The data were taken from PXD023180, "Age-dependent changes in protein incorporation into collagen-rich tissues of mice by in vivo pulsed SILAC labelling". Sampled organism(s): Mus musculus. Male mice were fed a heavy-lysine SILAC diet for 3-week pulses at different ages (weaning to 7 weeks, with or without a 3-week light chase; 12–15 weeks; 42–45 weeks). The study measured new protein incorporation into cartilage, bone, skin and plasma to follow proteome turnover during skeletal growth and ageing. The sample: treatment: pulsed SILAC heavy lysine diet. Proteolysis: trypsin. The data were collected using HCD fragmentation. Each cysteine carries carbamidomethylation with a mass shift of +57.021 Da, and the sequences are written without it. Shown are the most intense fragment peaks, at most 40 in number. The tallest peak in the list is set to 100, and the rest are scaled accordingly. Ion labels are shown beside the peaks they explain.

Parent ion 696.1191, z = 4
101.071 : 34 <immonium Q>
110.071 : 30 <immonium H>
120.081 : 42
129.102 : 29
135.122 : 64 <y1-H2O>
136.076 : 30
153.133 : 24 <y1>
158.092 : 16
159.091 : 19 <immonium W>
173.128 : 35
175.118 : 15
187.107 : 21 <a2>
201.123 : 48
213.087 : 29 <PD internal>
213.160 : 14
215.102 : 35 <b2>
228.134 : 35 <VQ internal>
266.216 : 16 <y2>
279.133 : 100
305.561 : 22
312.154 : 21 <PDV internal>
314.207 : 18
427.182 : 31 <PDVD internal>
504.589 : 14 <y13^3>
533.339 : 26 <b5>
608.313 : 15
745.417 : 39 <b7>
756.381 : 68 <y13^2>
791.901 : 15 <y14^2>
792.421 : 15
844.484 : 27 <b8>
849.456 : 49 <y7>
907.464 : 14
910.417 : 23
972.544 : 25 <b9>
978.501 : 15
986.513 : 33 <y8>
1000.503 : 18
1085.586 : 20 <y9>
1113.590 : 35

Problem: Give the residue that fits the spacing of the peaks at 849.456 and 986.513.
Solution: The two peaks differ by 137.057; this matches histidine (H), residue mass 137.059.

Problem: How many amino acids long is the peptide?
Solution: 25 amino acid residues.

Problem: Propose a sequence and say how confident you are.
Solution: VDIK[Label:13C(6)]APDVQLNAPDVDVHGPEWNLK[Label:13C(6)] (prob. 0.99)

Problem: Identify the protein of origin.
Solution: AHNAK nucleoprotein (Ahnak, E9Q616), residues 3177 to 3201.

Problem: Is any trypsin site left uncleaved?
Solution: Zero missed sites.

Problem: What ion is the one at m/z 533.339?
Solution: m/z 533.339 represents b5, namely the first 5 residues (VDIKA), charge 1+.

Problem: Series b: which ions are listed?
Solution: b2, b5, b7, b8 and b9.